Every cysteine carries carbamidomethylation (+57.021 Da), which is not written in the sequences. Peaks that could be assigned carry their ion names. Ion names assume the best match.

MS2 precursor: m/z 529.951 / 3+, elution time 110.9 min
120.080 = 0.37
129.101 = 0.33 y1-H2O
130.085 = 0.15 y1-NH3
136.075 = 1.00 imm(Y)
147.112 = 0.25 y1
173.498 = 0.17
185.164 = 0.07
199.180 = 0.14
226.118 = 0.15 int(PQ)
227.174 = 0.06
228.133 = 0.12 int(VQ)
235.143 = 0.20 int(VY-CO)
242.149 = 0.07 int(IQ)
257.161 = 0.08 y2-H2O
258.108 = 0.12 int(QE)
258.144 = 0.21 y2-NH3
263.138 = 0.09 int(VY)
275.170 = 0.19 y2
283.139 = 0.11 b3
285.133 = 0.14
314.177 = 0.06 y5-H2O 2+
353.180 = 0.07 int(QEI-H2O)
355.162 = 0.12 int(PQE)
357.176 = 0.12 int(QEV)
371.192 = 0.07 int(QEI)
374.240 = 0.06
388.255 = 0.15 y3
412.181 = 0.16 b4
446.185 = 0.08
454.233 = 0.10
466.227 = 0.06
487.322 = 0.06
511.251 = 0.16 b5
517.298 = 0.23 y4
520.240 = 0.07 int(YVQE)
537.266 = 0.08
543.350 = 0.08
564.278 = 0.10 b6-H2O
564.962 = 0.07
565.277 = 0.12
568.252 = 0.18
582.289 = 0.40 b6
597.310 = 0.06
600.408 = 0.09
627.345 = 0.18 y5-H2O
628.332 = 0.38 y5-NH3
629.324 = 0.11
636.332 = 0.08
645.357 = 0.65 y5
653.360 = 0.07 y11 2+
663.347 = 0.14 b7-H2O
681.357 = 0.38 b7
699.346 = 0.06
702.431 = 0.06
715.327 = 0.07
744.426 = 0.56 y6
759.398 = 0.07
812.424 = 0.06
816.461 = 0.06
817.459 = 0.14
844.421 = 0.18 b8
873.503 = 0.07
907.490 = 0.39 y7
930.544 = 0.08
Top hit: GPQEVAVYVQEIQK
Reliability: high
Elemental formula: C71H114N18O23
Theoretical neutral mass: 1586.8304 Da
Intensity explained: 73%
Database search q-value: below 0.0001
Protein match: Early endosome antigen 1 (Eea1, Q8BL66)
Neutral mass: 1586.831 Da
Residues whose order the peaks leave open: G1-Q3

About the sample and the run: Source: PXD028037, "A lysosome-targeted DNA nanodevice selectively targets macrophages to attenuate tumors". The sample was prepared from Mus musculus. Cells lysed in 4% sodium deoxycholate, reduced with DTT, alkylated with iodoacetamide, trypsin digested overnight, SDC removed by TFA precipitation, desalted on Oasis HLB µElution plate; LC-MS/MS on Orbitrap Fusion Lumos. enzyme=trypsin. Tandem mass spectra were obtained on Orbitrap Fusion Lumos by means of HCD fragmentation.